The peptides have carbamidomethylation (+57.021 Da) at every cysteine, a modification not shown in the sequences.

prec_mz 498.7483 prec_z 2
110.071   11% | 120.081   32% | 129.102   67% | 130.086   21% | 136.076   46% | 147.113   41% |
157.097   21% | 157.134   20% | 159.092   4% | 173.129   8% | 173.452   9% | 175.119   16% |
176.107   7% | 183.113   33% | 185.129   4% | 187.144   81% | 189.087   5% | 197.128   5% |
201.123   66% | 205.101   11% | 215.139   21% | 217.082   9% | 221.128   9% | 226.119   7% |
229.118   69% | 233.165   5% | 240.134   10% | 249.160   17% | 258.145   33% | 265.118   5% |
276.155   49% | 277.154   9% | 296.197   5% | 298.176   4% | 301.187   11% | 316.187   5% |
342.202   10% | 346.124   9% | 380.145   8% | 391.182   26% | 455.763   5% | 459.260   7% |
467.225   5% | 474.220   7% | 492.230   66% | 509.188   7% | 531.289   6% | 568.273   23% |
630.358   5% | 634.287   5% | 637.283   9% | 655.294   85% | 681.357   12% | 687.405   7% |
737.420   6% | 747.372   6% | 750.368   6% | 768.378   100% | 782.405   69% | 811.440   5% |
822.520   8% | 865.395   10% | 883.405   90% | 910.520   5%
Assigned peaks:
- 129.10: y1-H2O+
- 130.09: y1-NH3+
- 136.08: Y immonium
- 147.11: y1+
- 189.09: int. TD-CO
- 201.12: a2+
- 217.08: int. TD
- 229.12: b2+
- 249.16: int. LY-CO
- 258.15: y2-H2O+
- 265.12: int. YT
- 276.16: y2+
- 277.15: int. LY
- 342.20: b3+
- 346.12: int. TDE
- 380.15: int. YTD
- 391.18: y3+
- 474.22: y4-H2O+
- 492.23: y4+
- 509.19: int. YTDE
- 637.28: y5-H2O+
- 655.29: y5+
- 750.37: y6-H2O+
- 768.38: y6+
- 865.40: y7-H2O+
- 883.41: y7+
Likeliest peptide: LDLYTDEK, 0.99
Modified residues: none | Chemical formula: C44H69N9O17 | Bonds covered: 7 of 7 | Observed mass: 995.482 Da | Residues the ladder does not order: none
Probably mixed in: TITITYER (2+, m/z 498.77): y1+ 175.12, b2+ 215.14, b3+ 316.19, y3+ 467.23, y4+ 568.27, y5+ 681.36, y6+ 782.41

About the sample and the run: The study's record names Sulfurospirillum multivorans and Sulfurospirillum cavolei NBRC 109482. Sample details: material: cells; extract: crude extract, short SDS gel cleanup. Digestion of the proteins employed trypsin. Instrument: Orbitrap Fusion (fragmentation by HCD).